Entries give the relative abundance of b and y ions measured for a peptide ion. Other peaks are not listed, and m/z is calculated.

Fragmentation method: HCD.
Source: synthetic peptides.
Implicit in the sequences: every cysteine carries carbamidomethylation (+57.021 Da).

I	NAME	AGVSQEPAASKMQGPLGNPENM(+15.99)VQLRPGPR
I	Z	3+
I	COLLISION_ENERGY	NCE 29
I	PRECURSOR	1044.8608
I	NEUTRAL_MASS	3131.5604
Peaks
228.134 : 94 b3+
315.166 : 93 b4+
443.225 : 95 b5+
572.267 : 243 b6+
592.322 : 77 y10++
705.370 : 107 y12++
790.902 : 47 y14++
924.481 : 120 y17++
988.510 : 132 y18++
1054.030 : 179 y19++
1161.594 : 173 y21++
1197.112 : 81 y22++
1281.157 : 999 y24++
1345.679 : 242 y25++
END

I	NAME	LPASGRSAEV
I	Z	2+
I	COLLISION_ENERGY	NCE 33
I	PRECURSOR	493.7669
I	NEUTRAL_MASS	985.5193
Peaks
118.086 : 66 y1+
211.144 : 105 b2+
247.129 : 11 y2+
282.181 : 24 b3+
435.227 : 18 b9++
437.225 : 999 y9++
618.321 : 92 y6+
705.353 : 671 y7+
740.405 : 14 b8+
776.390 : 986 y8+
869.448 : 35 b9+
873.442 : 412 y9+
END

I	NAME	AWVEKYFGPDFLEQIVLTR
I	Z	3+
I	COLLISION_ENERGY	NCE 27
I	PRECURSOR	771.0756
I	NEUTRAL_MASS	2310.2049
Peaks
175.119 : 144 y1+
276.167 : 245 y2+
389.251 : 491 y3+
488.319 : 999 y4+
601.403 : 543 y5+
670.819 : 97 b11++
729.462 : 756 y6+
767.917 : 137 y13++
791.882 : 122 b13++
855.912 : 124 b14++
858.504 : 870 y7+
924.461 : 121 b7+
971.588 : 221 y8+
981.483 : 131 b8+
1193.563 : 100 b10+
1330.737 : 131 y11+
1387.758 : 221 y12+
1534.826 : 96 y13+
END

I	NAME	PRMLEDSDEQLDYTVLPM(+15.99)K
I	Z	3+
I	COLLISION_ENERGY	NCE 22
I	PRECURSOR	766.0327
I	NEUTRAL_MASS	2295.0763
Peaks
147.113 : 124 y1+
391.201 : 999 y3+
504.285 : 379 y4+
601.261 : 571 b10++
603.353 : 223 y5+
627.328 : 153 b5+
657.803 : 302 b11++
704.401 : 380 y6+
715.317 : 608 b12++
742.355 : 177 b6+
796.849 : 125 b13++
829.387 : 91 b7+
847.372 : 241 b14++
867.464 : 400 y7+
896.907 : 123 b15++
953.449 : 178 b16++
982.491 : 573 y8+
1073.457 : 157 b9+
1095.575 : 155 y9+
1201.515 : 202 b10+
1429.626 : 92 b12+
END

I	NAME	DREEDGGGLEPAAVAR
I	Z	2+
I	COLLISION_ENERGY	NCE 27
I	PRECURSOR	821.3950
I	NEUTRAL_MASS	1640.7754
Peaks
175.119 : 102 y1+
246.156 : 32 y2+
272.135 : 27 b2+
401.178 : 19 b3+
530.221 : 94 b4+
584.352 : 295 y6+
613.768 : 25 b12++
645.247 : 691 b5+
649.286 : 26 b13++
713.394 : 47 y7+
763.882 : 999 y15++
826.478 : 29 y8+
883.500 : 31 y9+
929.396 : 36 b9+
940.521 : 26 y10+
997.543 : 701 y11+
1058.438 : 302 b10+
1112.569 : 95 y12+
1241.612 : 27 y13+
1297.566 : 28 b13+
1370.655 : 29 y14+
1467.671 : 64 b15+
END

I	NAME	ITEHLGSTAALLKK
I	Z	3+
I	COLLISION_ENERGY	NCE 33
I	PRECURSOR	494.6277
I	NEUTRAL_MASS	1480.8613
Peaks
147.113 : 220 y1+
215.139 : 130 b2+
251.192 : 60 y4++
275.208 : 380 y2+
286.710 : 124 y5++
322.229 : 78 y6++
326.177 : 34 b6++
369.693 : 15 b7++
372.753 : 45 y7++
388.292 : 343 y3+
416.269 : 21 y8++
420.217 : 28 b8++
444.779 : 18 y9++
455.735 : 23 b9++
481.241 : 280 b4+
501.376 : 381 y4+
569.851 : 662 y11++
572.413 : 546 y5+
594.325 : 120 b5+
634.372 : 244 y12++
643.450 : 283 y6+
651.346 : 119 b6+
684.896 : 999 y13++
738.378 : 101 b7+
744.498 : 94 y7+
831.530 : 100 y8+
839.426 : 81 b8+
888.551 : 559 y9+
910.463 : 86 b9+
981.500 : 217 b10+
1001.635 : 280 y10+
1094.584 : 107 b11+
1138.694 : 31 y11+
1207.668 : 9 b12+
END

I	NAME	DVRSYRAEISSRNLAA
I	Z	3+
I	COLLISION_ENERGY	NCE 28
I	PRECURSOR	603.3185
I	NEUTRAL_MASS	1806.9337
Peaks
161.092 : 311 y2+
215.103 : 172 b2+
371.204 : 130 b3+
389.204 : 662 b6++
458.236 : 121 b4+
489.244 : 999 b8++
545.786 : 144 b9++
589.302 : 854 b10++
594.328 : 223 y11++
675.860 : 167 y12++
718.384 : 448 y7+
719.376 : 753 y13++
831.468 : 416 y8+
1031.548 : 129 y10+
END

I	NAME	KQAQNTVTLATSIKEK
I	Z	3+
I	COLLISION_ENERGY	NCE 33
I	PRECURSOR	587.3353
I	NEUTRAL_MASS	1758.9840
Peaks
147.113 : 97 y1+
228.632 : 19 b4++
257.161 : 59 b2+
276.155 : 169 y2+
285.653 : 76 b5++
302.687 : 41 y5++
328.198 : 73 b3+
336.177 : 633 b6++
353.211 : 152 y6++
385.711 : 48 b7++
388.729 : 127 y7++
404.250 : 499 y3+
436.235 : 414 b8++
445.271 : 96 y8++
456.257 : 219 b4+
492.777 : 31 b9++
495.795 : 102 y9++
517.334 : 196 y4+
528.296 : 22 b10++
545.329 : 16 y10++
570.299 : 291 b5+
578.820 : 9 b11++
604.366 : 390 y5+
652.875 : 9 y12++
671.347 : 650 b6+
705.414 : 755 y6+
752.422 : 73 y14++
770.416 : 292 b7+
776.451 : 999 y7+
807.446 : 46 b15++
816.452 : 20 y15++
871.463 : 316 b8+
889.535 : 357 y8+
984.547 : 67 b9+
990.583 : 704 y9+
1055.584 : 22 b10+
1089.651 : 65 y10+
1190.699 : 12 y11+
1304.742 : 8 y12+
END

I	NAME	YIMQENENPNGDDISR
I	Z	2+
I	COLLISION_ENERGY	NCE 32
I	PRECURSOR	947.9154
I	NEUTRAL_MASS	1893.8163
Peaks
175.119 : 69 y1+
262.151 : 124 y2+
277.155 : 364 b2+
375.235 : 165 y3+
408.195 : 44 b3+
437.207 : 17 y8++
490.262 : 178 y4+
536.254 : 38 b4+
605.289 : 44 y5+
662.310 : 140 y6+
665.296 : 46 b5+
680.292 : 7 y12++
744.321 : 11 y13++
776.353 : 84 y7+
779.339 : 14 b6+
809.842 : 11 y14++
873.406 : 999 y8+
908.382 : 31 b7+
987.449 : 395 y9+
1022.425 : 16 b8+
1116.492 : 137 y10+
1230.535 : 292 y11+
1359.577 : 250 y12+
1487.636 : 110 y13+
1618.676 : 136 y14+
1731.760 : 9 y15+
END

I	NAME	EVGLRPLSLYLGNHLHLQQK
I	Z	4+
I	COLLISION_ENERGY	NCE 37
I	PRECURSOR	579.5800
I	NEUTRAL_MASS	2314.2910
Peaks
147.113 : 238 y1+
229.118 : 46 b2+
275.171 : 101 y2+
286.140 : 39 b3+
326.692 : 76 b6++
403.230 : 59 y3+
516.314 : 114 y4+
537.794 : 141 y9++
555.325 : 999 b5+
594.336 : 187 y10++
653.373 : 113 y5+
675.867 : 128 y11++
765.462 : 70 b7+
766.457 : 110 y6+
775.926 : 120 y13++
852.494 : 93 b8+
903.516 : 44 y7+
965.578 : 60 b9+
1074.580 : 37 y9+
END

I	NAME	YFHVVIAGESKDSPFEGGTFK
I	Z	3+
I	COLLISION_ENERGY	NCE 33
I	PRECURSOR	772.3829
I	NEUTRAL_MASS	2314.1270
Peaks
147.113 : 261 y1+
294.181 : 168 y2+
395.229 : 60 y3+
441.721 : 87 y8++
444.242 : 87 b8++
448.198 : 999 b3+
509.272 : 282 y5+
547.266 : 360 b4+
606.798 : 136 y11++
638.314 : 138 y6+
646.335 : 311 b5+
650.314 : 128 y12++
673.841 : 67 b12++
743.346 : 122 y14++
759.419 : 90 b6+
778.865 : 245 y15++
785.383 : 106 y7+
830.456 : 55 b7+
835.407 : 190 y16++
882.436 : 539 y8+
884.941 : 306 y17++
932.449 : 52 b17++
934.475 : 218 y18++
969.468 : 436 y9+
1003.005 : 101 y19++
1084.495 : 409 y10+
1299.622 : 160 y12+
1556.723 : 132 y15+
END

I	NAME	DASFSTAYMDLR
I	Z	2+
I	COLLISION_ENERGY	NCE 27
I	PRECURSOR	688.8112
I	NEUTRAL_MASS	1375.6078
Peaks
175.119 : 75 y1+
187.071 : 272 b2+
274.103 : 416 b3+
288.203 : 438 y2+
403.230 : 82 y3+
421.172 : 66 b4+
508.204 : 35 b5+
534.270 : 175 y4+
552.263 : 32 y9++
697.334 : 527 y5+
768.371 : 480 y6+
869.419 : 560 y7+
956.451 : 999 y8+
1103.519 : 284 y9+
1190.551 : 141 y10+
END

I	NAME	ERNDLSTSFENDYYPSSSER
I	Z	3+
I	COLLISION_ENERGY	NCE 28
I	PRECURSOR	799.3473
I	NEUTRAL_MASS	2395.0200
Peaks
175.119 : 33 y1+
304.162 : 8 y2+
331.659 : 217 y6++
391.194 : 18 y3+
400.194 : 18 b3+
413.190 : 56 y7++
452.212 : 10 b8++
478.226 : 33 y4+
515.221 : 24 b4+
525.746 : 8 b9++
565.258 : 81 y5+
590.267 : 40 b10++
628.305 : 71 b5+
662.310 : 999 y6+
704.802 : 112 b12++
715.337 : 59 b6+
786.334 : 22 b13++
816.385 : 78 b7+
825.374 : 330 y7+
841.352 : 9 y14++
903.417 : 127 b8+
988.437 : 137 y8+
1050.485 : 90 b9+
1103.464 : 66 y9+
1179.528 : 74 b10+
1217.507 : 70 y10+
1293.571 : 14 b11+
1346.550 : 18 y11+
1408.598 : 70 b12+
1493.618 : 9 y12+
1571.661 : 36 b13+
1734.724 : 19 b14+
END